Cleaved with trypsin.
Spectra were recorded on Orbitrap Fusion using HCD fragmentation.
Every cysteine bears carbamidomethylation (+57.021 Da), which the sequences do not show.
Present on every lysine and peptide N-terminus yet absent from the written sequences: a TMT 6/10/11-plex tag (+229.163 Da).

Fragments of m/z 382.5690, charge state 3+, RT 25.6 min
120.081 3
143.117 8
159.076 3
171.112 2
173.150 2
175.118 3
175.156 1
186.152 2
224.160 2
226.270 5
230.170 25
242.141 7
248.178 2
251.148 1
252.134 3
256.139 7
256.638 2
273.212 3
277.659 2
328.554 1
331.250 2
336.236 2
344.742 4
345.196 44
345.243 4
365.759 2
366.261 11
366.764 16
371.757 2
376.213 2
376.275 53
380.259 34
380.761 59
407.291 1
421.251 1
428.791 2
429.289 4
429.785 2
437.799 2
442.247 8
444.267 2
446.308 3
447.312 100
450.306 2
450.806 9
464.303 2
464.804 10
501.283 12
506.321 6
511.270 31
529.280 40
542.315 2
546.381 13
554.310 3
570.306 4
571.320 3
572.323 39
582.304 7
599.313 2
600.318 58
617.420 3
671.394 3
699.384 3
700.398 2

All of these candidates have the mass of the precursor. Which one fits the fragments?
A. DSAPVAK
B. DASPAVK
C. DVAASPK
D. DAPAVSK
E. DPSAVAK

The answer is E, DPSAVAK.

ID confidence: 99%
Matched peaks: {"143.117": "internal AV-CO", "159.076": "internal SA", "171.112": "internal AV", "224.160": "y2++", "230.170": "cleaved tag", "345.196": "b1", "376.275": "y1", "442.247": "b2", "447.312": "y2", "501.283": "a3", "511.270": "b3-H2O", "529.280": "b3", "546.381": "y3", "572.323": "a4", "582.304": "b4-H2O", "600.318": "b4", "617.420": "y4", "671.394": "a5", "699.384": "b5"}